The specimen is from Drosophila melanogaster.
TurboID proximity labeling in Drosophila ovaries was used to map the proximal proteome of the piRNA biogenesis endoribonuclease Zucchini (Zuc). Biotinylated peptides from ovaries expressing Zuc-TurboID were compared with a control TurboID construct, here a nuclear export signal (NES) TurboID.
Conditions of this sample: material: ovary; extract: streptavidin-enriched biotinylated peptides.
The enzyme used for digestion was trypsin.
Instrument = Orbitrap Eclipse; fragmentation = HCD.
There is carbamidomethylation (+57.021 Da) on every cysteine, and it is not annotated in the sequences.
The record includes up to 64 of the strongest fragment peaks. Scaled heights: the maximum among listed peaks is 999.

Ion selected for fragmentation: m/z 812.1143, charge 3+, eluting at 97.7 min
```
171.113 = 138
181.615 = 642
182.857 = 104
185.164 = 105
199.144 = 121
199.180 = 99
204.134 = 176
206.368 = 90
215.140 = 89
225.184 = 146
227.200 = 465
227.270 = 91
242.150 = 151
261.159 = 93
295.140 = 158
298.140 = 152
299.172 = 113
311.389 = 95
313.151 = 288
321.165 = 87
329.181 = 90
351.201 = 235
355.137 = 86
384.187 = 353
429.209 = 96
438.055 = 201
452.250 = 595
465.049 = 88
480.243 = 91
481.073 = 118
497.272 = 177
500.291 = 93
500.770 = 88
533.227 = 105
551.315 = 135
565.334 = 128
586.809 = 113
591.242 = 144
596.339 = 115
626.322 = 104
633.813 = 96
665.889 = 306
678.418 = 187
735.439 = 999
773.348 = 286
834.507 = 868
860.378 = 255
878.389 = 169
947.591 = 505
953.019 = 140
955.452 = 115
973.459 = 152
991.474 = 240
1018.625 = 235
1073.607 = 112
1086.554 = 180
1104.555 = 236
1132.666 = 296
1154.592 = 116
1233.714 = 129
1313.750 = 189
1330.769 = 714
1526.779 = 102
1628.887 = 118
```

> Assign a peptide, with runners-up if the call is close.
DSLQM[Oxidation]SLSLLPTNALVGLITFGK, very high

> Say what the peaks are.
int. GL at 171.113, y2 at 204.134, int. IT at 215.140, int. LQ at 242.150, int. PTN-H2O at 295.140, b3-H2O at 298.140, int. NAL at 299.172, int. PTN at 313.151, int. SLQ at 329.181, y3 at 351.201, int. PTNA at 384.187, y4 at 452.250, int. PTNAL at 497.272, y5 at 565.334, b5 at 591.242, int. PTNALV at 596.339, y13 2+ at 665.889, y6 at 678.418, y7 at 735.439, b7-H2O at 773.348, y8 at 834.507, b8-H2O at 860.378, b8 at 878.389, y9 at 947.591, b9-H2O at 973.459, b9 at 991.474, y10 at 1018.625, b10-H2O at 1086.554, b10 at 1104.555, y11 at 1132.666, y12 at 1233.714, y13-NH3 at 1313.750, y13 at 1330.769

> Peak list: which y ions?
y2, y3, y4, y5, y6, y7, y8, y9, y10, y11, y12 and y13.

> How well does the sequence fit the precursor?
Theoretical m/z = 812.1136, thus error = +0.9 ppm.